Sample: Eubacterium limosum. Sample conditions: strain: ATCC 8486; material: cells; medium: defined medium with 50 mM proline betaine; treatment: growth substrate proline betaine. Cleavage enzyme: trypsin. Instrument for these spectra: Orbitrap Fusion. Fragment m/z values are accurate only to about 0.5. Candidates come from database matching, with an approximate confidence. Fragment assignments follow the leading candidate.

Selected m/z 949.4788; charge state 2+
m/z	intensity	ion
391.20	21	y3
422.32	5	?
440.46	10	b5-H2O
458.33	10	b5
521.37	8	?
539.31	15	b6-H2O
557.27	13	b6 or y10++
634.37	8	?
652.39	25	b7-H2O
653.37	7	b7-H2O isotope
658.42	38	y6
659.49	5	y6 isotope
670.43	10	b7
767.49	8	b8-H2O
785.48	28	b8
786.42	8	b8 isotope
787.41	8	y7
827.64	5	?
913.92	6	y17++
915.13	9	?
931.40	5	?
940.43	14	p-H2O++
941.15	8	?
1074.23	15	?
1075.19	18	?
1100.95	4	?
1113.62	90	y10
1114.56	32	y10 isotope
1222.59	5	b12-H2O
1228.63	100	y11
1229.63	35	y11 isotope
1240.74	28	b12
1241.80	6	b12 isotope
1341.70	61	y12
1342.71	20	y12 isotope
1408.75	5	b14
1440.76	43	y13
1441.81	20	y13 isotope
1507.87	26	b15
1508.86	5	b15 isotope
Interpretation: ATATIVIDPNDEPAVTDR, near certain
Precursor error: +0.1 ppm
Share of listed intensity explained: 89%
Cleavages seen: 9 of 17
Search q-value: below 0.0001
Protein match: Cytosol non-specific dipeptidase (B2M23_13870, A0AAC9QVV1)
Precursor neutral mass: 1896.943 Da
Stretches of unproven order: T2-I5, P9-D11, P13-A14, T16-R18